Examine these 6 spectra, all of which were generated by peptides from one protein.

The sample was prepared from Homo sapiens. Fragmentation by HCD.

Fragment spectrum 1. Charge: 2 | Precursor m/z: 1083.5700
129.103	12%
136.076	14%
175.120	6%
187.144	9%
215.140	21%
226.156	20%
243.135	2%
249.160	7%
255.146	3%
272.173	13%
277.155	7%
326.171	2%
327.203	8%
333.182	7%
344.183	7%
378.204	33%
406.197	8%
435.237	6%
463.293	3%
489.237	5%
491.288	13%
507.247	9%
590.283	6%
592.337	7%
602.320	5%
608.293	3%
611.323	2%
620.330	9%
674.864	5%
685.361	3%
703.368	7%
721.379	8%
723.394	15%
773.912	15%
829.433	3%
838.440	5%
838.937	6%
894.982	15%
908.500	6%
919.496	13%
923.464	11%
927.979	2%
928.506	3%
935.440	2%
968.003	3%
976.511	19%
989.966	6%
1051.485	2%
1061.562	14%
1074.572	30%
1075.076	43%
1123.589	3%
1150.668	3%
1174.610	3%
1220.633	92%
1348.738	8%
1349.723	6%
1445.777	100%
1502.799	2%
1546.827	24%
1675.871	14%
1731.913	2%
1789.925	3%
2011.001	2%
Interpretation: TLYLETPKPSISSSNLYPR (fairly high, 90%)
Identified fragments: y13 1445.78, y11 1220.63, parent-NH3++ 1075.08, b3 378.20, parent-H2O++ 1074.57, y14 1546.83, b2 215.14, int(PK) 226.16, y17++ 976.51, y13++ 723.39, y14++ 773.91, y16++ 894.98, Imm-Y 136.08, y15 1675.87, y2 272.17, b4 491.29, y8 923.46, a2 187.14, b5 620.33, int(YLET) 507.25, b6 721.38, int(YLE) 406.20, int(TPK) 327.20, y12 1348.74, b6-H2O 703.37, int(LY) 277.16, a5 592.34, int(LET) 344.18, int(LY-CO) 249.16, y15++ M+1 838.94, y3 435.24, y1 175.12, b5-H2O 602.32, y15++ 838.44, y12++ 674.86, y15-H2O++ 829.43, a4 463.29, y2-NH3 255.15, y17-NH3++ 968.00, int(LE) 243.14, int(LET-H2O) 326.17, b16 1731.91

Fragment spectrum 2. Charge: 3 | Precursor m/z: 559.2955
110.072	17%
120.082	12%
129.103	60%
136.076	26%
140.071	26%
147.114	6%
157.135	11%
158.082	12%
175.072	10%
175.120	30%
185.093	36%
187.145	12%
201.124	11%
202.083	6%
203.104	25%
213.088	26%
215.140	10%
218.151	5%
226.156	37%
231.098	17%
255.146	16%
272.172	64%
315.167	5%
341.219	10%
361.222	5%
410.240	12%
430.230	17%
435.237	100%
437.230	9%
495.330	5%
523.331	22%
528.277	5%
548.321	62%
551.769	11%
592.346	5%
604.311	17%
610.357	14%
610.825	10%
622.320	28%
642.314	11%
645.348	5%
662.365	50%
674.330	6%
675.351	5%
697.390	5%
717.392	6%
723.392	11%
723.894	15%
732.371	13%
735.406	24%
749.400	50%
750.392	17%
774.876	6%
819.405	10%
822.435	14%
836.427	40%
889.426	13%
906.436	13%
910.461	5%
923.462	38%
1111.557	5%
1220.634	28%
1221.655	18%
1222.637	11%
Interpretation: ETPKPSISSSNLYPR (high, 99%)
Identified fragments: y3 435.24, y2 272.17, y4 548.32, y6 749.40, y5 662.37, y7 836.43, y8 923.46, int(PK) 226.16, int(PS) 185.09, y1 175.12, b6-H2O 622.32, y11 1220.63, Imm-Y 136.08, b2-H2O 213.09, a2 203.10, b7-H2O 735.41, b2 231.10, y2-NH3 255.15, y13++ M+1 723.89, int(PKPSIS) 610.36, b8-H2O 822.44, y6-NH3 732.37, y8-NH3 906.44, int(PKPS) 410.24, int(SI) 201.12, y13++ 723.39, y7-NH3 819.41, y11++ 610.83, int(SS) 175.07, int(SN) 202.08, b9-NH3 910.46, int(SNL) 315.17

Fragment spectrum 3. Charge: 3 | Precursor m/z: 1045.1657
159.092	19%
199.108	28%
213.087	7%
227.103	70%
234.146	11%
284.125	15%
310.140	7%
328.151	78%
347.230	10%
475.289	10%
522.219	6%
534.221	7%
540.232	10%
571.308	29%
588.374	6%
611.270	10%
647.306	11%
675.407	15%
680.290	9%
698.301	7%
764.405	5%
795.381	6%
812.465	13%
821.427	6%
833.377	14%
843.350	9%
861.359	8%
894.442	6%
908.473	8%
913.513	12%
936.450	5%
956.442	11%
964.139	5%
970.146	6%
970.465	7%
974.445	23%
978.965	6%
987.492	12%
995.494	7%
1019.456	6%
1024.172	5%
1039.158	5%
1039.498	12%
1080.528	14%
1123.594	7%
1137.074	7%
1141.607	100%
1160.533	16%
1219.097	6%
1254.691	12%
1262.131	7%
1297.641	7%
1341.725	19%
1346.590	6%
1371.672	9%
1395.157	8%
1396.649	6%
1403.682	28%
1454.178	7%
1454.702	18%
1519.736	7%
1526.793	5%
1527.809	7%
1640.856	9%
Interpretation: PETPDASYLWWM[+15.9949]NGQSLPMTHSLQLSK (high, 99%)
Identified fragments: y10 1141.61, b3 328.15, b2 227.10, y10++ 571.31, a2 199.11, y24++ 1403.68, b9 974.45, y12 1341.73, Imm-W 159.09, b10 1160.53, y6 675.41, int(PDA) 284.13, y18++ 1080.53, y7 812.47, y17++ 987.49, y11 1254.69, y8 913.51, parent-NH3+++ 1039.50, b9-H2O 956.44, int(PDASYL) 647.31, y2 234.15, y4 475.29, b6 611.27, b5 540.23, y3 347.23, y24-CH4SO++ 1371.67, b7-H2O 680.29, y15 1640.86, b8-H2O 843.35, y24-NH3++ 1395.16, b8 861.36, int(PD) 213.09, y19++ 1137.07, int(PDASY) 534.22, b7 698.30, y10-H2O 1123.59, y14 M+1 1527.81, y22++ 1297.64, b3-H2O 310.14, y17-NH3++ 978.97, y16++ 894.44, b5-H2O 522.22, y5 588.37, y14 1526.79, parent-H2O+++ 1039.16

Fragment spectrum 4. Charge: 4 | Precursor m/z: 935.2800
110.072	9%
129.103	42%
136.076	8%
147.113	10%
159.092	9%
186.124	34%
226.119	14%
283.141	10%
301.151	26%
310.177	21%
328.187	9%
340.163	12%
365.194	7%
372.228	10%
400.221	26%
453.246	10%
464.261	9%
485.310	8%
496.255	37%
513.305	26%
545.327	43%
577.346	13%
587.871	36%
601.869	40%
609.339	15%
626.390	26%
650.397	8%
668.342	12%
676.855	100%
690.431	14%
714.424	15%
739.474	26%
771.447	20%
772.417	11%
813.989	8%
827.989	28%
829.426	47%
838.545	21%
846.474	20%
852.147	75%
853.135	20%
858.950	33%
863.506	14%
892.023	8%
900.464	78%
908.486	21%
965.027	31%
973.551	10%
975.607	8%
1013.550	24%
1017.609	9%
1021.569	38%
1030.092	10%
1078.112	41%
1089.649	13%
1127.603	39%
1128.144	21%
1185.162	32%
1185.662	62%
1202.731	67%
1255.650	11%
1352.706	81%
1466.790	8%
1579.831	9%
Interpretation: TIEAEPTKVSKGKDVLLLVHNLPQNLAGYIWYK (fairly high, 90%)
Identified fragments: y11++ 676.86, y11 1352.71, y7 900.46, y22+++ 852.15, y20++ M+1 1185.66, y6 829.43, y1-H2O 129.10, y18++ 1078.11, y9 1127.60, y17++ 1021.57, y3 496.26, int(KG) 186.12, y14++ 858.95, y20++ 1185.16, y16++ 965.03, int(GKD) 301.15, int(PTKVS) 513.31, int(GKDV) 400.22, y8 1013.55, b21-H2O++ 1128.14, y2 310.18, y15++ 908.49, y4 609.34, int(PQ) 226.12, int(PQN) 340.16, y11-NH3++ 668.34, y10 1255.65, int(VSKG) 372.23, y1 147.11, int(NLPQ) 453.25, Imm-W 159.09, y13 1579.83, int(DVL) 328.19, Imm-H 110.07, int(LVHN) 464.26, Imm-Y 136.08, b14-H2O 1466.79, int(HNL) 365.19

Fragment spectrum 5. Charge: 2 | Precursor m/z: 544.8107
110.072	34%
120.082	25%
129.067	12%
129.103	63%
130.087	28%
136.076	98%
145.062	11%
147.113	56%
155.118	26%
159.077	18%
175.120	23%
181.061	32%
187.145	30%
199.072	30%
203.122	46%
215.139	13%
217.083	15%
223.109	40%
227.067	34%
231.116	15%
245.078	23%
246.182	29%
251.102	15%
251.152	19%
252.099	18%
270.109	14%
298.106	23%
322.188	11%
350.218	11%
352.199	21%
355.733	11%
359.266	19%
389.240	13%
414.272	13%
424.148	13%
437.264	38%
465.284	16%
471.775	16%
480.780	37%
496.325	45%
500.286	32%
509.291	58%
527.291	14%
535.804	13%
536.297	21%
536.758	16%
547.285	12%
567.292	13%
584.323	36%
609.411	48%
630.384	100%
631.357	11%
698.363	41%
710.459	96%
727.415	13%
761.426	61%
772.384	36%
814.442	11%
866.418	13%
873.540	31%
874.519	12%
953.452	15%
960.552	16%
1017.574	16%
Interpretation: AGSYTLHIVK (high, 99%)
Identified fragments: Imm-Y 136.08, y6 710.46, y1-H2O 129.10, y9++ 509.29, y1 147.11, y5 609.41, y4 496.33, int(SY-CO) 223.11, y7++ 437.26, y8++ 480.78, Imm-H 110.07, y9-H2O++ 500.29, int(TL-CO) 187.15, y2 246.18, y1-NH3 130.09, parent-NH3++ 536.30, int(TLH) 352.20, y3 359.27, int(LH) 251.15, y8-H2O++ 471.78, y8 960.55, y9 1017.57, int(TLHI) 465.28, int(SY) 251.10, parent-H2O++ 535.80, int(TL) 215.14, b2 129.07, int(HIV) 350.22, int(GS) 145.06, y6++ 355.73

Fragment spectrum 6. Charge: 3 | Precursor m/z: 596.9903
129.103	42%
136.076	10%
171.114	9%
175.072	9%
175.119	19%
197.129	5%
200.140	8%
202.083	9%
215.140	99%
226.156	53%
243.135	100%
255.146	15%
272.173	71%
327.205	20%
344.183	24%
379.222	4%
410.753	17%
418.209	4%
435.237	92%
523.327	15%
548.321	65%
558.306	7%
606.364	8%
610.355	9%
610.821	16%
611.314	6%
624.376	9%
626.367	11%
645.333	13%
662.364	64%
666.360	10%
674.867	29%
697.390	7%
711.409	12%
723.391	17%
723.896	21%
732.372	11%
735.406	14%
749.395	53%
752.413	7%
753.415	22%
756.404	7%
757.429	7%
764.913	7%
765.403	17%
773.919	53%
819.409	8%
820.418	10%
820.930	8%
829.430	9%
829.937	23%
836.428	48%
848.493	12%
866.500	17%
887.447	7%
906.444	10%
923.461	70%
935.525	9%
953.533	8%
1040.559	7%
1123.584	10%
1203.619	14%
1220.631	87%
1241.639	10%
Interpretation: LETPKPSISSSNLYPR (high, 99%)
Identified fragments: b2 243.14, a2 215.14, y3 435.24, y11 1220.63, y2 272.17, y8 923.46, y4 548.32, y5 662.36, y14++ 773.92, y6 749.40, int(PK) 226.16, y7 836.43, y12++ 674.87, b3 344.18, b7 753.42, y13++ M+1 723.90, int(TPK) 327.21, y1 175.12, y13++ 723.39, y14-NH3++ 765.40, b8 866.50, y11++ 610.82, y2-NH3 255.15, int(PKPSI) 523.33, b7-H2O 735.41, y5-NH3 645.33, b8-H2O 848.49, y6-NH3 732.37, y12-NH3++ 666.36, b12 1241.64, Imm-Y 136.08, y10 1123.58, int(PKPSIS) 610.36, int(SN) 202.08, int(SS) 175.07, y15-H2O++ 829.43, b9-H2O 935.53, b9 953.53, y7-NH3 819.41, y14-H2O++ 764.91, b10 1040.56, y3-NH3 418.21

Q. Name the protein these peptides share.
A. Pregnancy-specific beta-1-glycoprotein 3 (PSG3, Q16557).

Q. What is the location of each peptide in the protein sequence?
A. TIEAEPTKVSKGKDVLLLVHNLPQNLAGYIWYK (37-69), AGSYTLHIVK (117-126), TLYLETPKPSISSSNLYPR (141-159), LETPKPSISSSNLYPR (144-159), ETPKPSISSSNLYPR (145-159), PETPDASYLWWMNGQSLPMTHSLQLSK (171-197).

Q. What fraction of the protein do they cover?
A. 89 of 428 amino acid residues (21%).